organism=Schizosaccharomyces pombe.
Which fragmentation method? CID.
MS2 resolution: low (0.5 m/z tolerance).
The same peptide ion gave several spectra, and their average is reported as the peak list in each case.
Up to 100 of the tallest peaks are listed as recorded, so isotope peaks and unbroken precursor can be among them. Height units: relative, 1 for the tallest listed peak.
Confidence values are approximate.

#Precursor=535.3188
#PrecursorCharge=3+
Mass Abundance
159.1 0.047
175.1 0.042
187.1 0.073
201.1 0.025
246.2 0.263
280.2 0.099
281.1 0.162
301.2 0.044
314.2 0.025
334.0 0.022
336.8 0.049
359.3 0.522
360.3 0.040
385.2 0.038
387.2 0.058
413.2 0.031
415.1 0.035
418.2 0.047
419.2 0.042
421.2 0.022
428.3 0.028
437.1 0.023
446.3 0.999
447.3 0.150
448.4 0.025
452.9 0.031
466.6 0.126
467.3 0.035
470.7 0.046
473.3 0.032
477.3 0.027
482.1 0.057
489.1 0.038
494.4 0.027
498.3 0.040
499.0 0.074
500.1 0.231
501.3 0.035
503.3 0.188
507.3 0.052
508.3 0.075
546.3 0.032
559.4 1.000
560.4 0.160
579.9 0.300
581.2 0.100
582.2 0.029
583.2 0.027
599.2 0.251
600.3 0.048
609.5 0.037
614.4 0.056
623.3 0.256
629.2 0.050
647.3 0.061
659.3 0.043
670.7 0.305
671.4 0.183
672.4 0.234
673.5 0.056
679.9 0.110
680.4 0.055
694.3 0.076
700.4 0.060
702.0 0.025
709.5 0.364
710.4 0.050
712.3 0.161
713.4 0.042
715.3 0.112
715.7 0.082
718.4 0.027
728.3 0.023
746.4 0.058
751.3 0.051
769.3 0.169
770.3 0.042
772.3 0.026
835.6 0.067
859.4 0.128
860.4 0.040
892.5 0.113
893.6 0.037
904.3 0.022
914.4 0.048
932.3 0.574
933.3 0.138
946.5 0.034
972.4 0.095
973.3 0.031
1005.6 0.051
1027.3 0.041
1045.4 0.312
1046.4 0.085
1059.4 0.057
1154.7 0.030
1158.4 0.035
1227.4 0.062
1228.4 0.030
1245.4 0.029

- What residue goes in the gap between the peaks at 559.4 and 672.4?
  A gap of 113.0 fits leucine or isoleucine (L/I), residue mass 113.1.

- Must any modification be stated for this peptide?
  No modification to report.

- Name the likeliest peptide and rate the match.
  1. SVAELVIGYIISLAR [99%]

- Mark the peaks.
  159.1  a2
175.1  y1
187.1  b2
246.2  y2
280.2  y5^2
359.3  y3
360.3  y3 iso1
387.2  b4
418.2  y7^2
446.3  y4
447.3  y4 iso1
466.6  b9^2
500.1  b5
501.3  b5 iso1
503.3  y9^2
559.4  y5
560.4  y5 iso1
579.9  b11^2
581.2  b6-H2O
582.2  b6-H2O iso1
599.2  b6
600.3  b6 iso1
609.5  y11^2
623.3  b12^2
670.7  b13-H2O^2
672.4  y6
673.5  y6 iso1
679.9  b13^2
709.5  y13^2
712.3  b7
713.4  b7 iso1
715.3  b14^2
769.3  b8
770.3  b8 iso1
892.5  y8
893.6  y8 iso1
932.3  b9
933.3  b9 iso1
1005.6  y9
1045.4  b10
1046.4  b10 iso1

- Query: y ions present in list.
  y1, y2, y3, y4, y5, y6, y7, y8, y9, y11 and y13.

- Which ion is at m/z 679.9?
  You are looking at b13^2 at m/z 679.9, which corresponds to the first 13 residues (SVAELVIGYIISL), charge 2+.